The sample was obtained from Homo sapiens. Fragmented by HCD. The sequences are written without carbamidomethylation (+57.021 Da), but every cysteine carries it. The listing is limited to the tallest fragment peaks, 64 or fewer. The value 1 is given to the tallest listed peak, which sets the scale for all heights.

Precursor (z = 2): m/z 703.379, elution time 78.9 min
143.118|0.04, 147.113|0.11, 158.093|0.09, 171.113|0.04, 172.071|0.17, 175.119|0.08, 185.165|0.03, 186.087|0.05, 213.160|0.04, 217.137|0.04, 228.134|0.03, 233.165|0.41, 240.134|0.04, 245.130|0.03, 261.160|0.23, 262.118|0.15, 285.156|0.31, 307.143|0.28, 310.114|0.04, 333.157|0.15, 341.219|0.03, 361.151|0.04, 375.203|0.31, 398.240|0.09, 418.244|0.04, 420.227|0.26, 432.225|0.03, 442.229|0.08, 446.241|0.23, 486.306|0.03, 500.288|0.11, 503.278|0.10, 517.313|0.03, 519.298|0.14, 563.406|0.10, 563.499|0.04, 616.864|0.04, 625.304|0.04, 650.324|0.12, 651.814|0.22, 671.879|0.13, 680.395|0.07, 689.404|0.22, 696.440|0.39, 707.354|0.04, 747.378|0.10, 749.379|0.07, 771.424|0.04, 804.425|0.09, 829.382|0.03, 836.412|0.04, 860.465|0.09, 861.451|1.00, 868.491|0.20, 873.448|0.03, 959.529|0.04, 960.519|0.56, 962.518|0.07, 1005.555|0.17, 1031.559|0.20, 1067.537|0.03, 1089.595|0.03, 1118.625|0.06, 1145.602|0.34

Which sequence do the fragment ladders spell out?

Given a precursor m/z of 703.379 and a charge of 2+, the neutral mass equals 1404.743 Da.

y ions: C-terminus first, starting mass water plus a proton (19.018):
y1 147.113: +128.095 = K
y2 307.143: +160.030 = C(+57.02)
y3 420.227: +113.084 = L/I
y4 519.298: +99.071 = V
y6 689.404: +170.106 = a gap, perhaps A + V, or G + L/I
y7 804.425: +115.021 = D
y8 861.451: +57.026 = G
y9 960.519: +99.068 = V
y10 1031.559: +71.040 = A
y11 1145.602: +114.043 = N
How far from the last y ion to MH+? 260.15 = a gap, perhaps F + L/I

b ions: N-terminus first, starting mass one proton (1.007):
b2 261.160: +260.153 = a gap, perhaps F + L/I
b3 375.203: +114.043 = N
b4 446.241: +71.038 = A

Together the steps give [260.153]NAVGD[170.106]VLCK, with each open stretch written as its mass. Read L as L or I.

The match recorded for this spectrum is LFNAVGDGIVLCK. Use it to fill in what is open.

260.153 Da is LF, whose residues add up to 260.152.
170.106 Da is GI, whose residues add up to 170.106.
Its calculated mass is 1404.744 Da, and the precursor gives 1404.743.

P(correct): 99%
Assignments:
| m/z | ion |
|---|---|
| 143.118 | internal-AV-28 |
| 147.113 | y1 |
| 158.093 | internal-NA-28 |
| 171.113 | internal-AV |
| 185.165 | internal-IV-28 |
| 186.087 | internal-NA |
| 213.160 | internal-IV |
| 228.134 | internal-AVG |
| 233.165 | a2 |
| 261.160 | b2 |
| 262.118 | internal-FN |
| 285.156 | internal-NAV |
| 307.143 | y2 |
| 333.157 | internal-FNA |
| 375.203 | b3 |
| 418.244 | a4 |
| 420.227 | y3 |
| 432.225 | internal-FNAV |
| 446.241 | b4 |
| 519.298 | y4 |
| 689.404 | y6 |
| 804.425 | y7 |
| 861.451 | y8 |
| 960.519 | y9 |
| 1031.559 | y10 |
| 1145.602 | y11 |